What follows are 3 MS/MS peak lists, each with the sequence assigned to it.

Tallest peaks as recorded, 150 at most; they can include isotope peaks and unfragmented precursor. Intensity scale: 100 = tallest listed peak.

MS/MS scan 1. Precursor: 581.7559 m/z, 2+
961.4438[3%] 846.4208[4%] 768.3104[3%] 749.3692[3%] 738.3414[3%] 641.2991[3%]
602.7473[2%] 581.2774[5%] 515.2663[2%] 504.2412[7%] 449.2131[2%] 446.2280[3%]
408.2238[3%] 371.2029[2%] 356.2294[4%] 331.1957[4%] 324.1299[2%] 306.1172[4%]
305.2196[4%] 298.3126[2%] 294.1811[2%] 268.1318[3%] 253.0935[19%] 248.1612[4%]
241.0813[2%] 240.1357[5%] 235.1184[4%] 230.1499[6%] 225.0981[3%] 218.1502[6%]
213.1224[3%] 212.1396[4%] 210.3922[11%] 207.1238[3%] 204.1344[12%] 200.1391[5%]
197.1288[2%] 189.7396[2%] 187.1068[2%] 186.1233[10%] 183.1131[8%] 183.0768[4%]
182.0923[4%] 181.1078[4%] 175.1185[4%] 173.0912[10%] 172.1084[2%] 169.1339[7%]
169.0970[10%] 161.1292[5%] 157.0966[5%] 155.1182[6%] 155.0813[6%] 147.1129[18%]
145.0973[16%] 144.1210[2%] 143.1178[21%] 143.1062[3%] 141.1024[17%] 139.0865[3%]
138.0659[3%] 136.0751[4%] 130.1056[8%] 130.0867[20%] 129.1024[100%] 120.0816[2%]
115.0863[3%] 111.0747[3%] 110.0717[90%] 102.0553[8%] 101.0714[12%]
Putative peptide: HDATIDDM(+15.99)TK
Confidence in the match: firm
Matched intensity: 51%; Neutral mass: 1161.497 Da
Labelled peaks:
y1	147.1129
y2	248.1612
y6	738.3414
b2	253.0935
b3	324.1299
b7	768.3104
y1-H2O	129.1024
y1-NH3	130.0867
y2-H2O	230.1499
y3-CH4SO	331.1957
y4-CH4SO	446.2280
y8-CH4SO	846.4208
y9-CH4SO	961.4438
b3-H2O	306.1172
a2	225.0981
H immonium	110.0717
H immonium 13C	111.0747
y1-H2O 13C	130.1056

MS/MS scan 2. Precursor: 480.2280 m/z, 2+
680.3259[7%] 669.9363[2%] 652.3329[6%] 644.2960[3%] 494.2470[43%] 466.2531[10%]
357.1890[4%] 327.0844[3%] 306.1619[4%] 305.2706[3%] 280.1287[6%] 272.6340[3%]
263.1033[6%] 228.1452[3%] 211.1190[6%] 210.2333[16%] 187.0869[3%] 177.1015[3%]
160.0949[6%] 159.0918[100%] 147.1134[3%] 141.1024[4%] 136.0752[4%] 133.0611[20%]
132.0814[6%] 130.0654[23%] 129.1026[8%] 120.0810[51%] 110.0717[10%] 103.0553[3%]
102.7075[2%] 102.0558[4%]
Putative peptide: AREHWFN
Confidence in the match: firm
Matched intensity: 75%; Neutral mass: 958.441 Da
Labelled peaks:
y1	133.0611
y2	280.1287
b2	228.1452
b3	357.1890
b4	494.2470
b5	680.3259
y2-NH3	263.1033
b2-NH3	211.1190
a4	466.2531
a5	652.3329
E immonium	102.0558
H immonium	110.0717
F immonium	120.0810
W immonium	159.0918
W immonium 13C	160.0949

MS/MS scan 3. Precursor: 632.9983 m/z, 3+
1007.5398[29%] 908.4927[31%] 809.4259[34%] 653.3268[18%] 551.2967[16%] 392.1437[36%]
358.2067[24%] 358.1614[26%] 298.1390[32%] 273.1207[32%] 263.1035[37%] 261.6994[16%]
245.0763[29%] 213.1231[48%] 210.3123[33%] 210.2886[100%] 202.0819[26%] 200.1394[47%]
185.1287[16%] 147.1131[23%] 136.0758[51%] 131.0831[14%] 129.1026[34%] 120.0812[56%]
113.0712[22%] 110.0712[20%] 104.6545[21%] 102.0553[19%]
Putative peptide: ASNIFDELVVGVAHSPNK
Confidence in the match: good
Matched intensity: 41%; Neutral mass: 1895.973 Da
Labelled peaks:
y1	147.1131
y2 2+	131.0831
y3	358.2067
y6	653.3268
y8	809.4259
y9	908.4927
b3	273.1207
y1-H2O	129.1026
int(DEL)	358.1614
int(FDE)	392.1437
E immonium	102.0553
H immonium	110.0712
F immonium	120.0812

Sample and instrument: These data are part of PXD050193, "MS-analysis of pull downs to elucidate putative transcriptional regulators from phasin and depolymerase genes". Taxon: Cupriavidus necator H16. Promoter pull-down assays with crude protein extracts of a Ralstonia eutropha (Cupriavidus necator) H16-derived PHA copolymer-producing strain were used to find putative transcriptional regulators of the phasin gene phaP1 and the depolymerase genes phaZ3 and phaZ5. Extracts came from the growth phase (24 h, basal PHA) and the PHA-accumulation phase (72 h) on canola oil. Protease used: trypsin. Mass spectrometer: Q Exactive HF. Fragment peaks have been charge-reduced to 1+ wherever their charge could be determined.